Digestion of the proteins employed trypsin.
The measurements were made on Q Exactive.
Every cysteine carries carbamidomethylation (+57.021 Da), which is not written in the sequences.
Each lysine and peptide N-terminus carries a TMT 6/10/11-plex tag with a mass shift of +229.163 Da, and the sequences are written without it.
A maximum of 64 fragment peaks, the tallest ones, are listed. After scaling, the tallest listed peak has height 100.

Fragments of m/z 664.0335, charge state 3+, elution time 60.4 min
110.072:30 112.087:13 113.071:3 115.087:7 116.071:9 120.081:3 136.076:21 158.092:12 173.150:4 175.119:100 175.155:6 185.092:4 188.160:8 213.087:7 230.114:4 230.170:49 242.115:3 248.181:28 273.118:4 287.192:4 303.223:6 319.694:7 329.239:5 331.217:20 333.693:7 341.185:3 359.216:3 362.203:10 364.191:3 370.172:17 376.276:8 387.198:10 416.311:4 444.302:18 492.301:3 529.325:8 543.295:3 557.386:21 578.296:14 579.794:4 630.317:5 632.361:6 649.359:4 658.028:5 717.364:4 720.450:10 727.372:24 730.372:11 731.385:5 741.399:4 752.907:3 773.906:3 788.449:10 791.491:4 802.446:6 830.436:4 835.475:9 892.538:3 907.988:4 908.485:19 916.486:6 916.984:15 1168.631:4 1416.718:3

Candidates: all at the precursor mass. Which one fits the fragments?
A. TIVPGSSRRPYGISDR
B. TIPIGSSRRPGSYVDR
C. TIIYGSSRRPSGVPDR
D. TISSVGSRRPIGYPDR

Candidate C, TIIYGSSRRPSGVPDR.

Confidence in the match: 90%
Peaks accounted for: 112.087 Imm-R-NH3; 136.076 Imm-Y; 158.092 y1-NH3; 175.119 y1; 185.092 int(PS); 213.087 int(PD); 230.170 cleaved tag; 242.115 int(PSG); 273.118 y2-NH3; 303.223 a1; 331.217 b1; 364.191 y7^2; 370.172 y3-NH3; 387.198 y3; 416.311 a2; 444.302 b2; 543.295 y5; 557.386 b3; 630.317 y6; 658.028 precursor-H2O^3; 717.364 y13^2; 720.450 b4; 727.372 y7; 773.906 y14^2